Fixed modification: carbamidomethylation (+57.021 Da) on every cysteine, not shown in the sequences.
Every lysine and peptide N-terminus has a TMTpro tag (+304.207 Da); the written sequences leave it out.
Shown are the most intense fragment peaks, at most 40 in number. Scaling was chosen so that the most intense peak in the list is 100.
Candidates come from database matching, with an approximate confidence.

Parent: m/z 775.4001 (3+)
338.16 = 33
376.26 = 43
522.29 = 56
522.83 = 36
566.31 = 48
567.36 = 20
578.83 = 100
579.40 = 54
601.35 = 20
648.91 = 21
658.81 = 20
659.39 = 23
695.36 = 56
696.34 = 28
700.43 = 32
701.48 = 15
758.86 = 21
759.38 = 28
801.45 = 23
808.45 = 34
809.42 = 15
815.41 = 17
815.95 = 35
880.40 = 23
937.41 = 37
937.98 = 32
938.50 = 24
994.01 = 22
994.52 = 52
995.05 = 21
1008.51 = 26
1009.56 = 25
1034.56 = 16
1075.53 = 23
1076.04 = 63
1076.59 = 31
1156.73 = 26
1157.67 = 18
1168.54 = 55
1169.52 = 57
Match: APQVTNQLCAEIEDLYR (confidence 99%)
Mods: only the fixed ones
Elemental formula: C94[13C]7H163N25[15N]2O33S
Share of listed intensity explained: 60%
Protein: Uncharacterized protein (KY5_0905c, A0A291Q325)
Precursor neutral mass: 2323.178 Da
Marked peaks:
* 578.83 = b8^2+
* 1076.04 = b16^2+
* 695.36 = y5
* 1168.54 = y9
* 566.31 = y4
* 376.26 = b1
* 937.41 = y7 or b14^2+
* 808.45 = y6
* 338.16 = y2
* 700.43 = b4
* 759.38 = b11^2+
* 696.34 = y5 isotope
* 1008.51 = y8
* 1156.73 = b8
* 880.40 = b13^2+
* 801.45 = b5
* 994.01 = b15^2+
* 658.81 = b9^2+
* 567.36 = y4 isotope
* 601.35 = b3
* 1157.67 = b8 isotope
* 815.41 = b12^2+
* 701.48 = b4 isotope
* 809.42 = y6 isotope

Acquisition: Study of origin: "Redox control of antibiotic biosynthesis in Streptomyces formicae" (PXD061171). Sample organism: Streptomyces formicae. Sample conditions: material: whole-cell biomass; medium: SFM agar; time: 5 days growth. Enzyme used for proteolysis: trypsin. Setup: Orbitrap Eclipse, CID. Fragment tolerance: 0.5 m/z.